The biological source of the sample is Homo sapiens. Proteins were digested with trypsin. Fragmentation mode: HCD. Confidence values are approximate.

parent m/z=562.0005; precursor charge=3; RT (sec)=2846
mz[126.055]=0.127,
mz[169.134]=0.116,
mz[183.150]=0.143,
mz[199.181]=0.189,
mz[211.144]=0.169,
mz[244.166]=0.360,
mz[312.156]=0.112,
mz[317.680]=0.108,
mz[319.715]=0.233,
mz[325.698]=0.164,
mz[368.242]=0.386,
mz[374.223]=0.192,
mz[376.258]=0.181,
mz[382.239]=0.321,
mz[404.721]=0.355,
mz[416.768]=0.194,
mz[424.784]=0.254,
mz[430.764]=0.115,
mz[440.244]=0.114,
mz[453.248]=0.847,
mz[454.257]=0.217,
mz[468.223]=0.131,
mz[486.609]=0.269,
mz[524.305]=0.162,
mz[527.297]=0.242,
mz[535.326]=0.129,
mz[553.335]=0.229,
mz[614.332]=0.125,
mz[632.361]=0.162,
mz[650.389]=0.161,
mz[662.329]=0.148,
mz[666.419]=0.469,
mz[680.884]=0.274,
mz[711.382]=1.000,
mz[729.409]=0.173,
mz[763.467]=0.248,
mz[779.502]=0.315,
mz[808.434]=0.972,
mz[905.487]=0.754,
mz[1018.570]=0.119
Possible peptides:
1. LPVDKILPPPSPWPK	0.99
Modifications: none | Monoisotopic mass: 1682.9760 Da | Mass error: +2.2 ppm | Cleavages seen: 10 of 14 | Species: Homo sapiens | Neutral mass: 1682.980 Da
Peak labels: y2 244.166, y4 527.297, y5 614.332, y6 711.382, y7 808.434, y7 2+ 404.721, y8 905.487, y8 2+ 453.248, y9 1018.570, y14 3+ 524.305, b2 211.144, b5 553.335, b6 666.419, b7 779.502, b5-H2O 535.326, a2 183.150, int(PVD) 312.156, int(PSPW) 468.223, int(PPPSPW) 662.329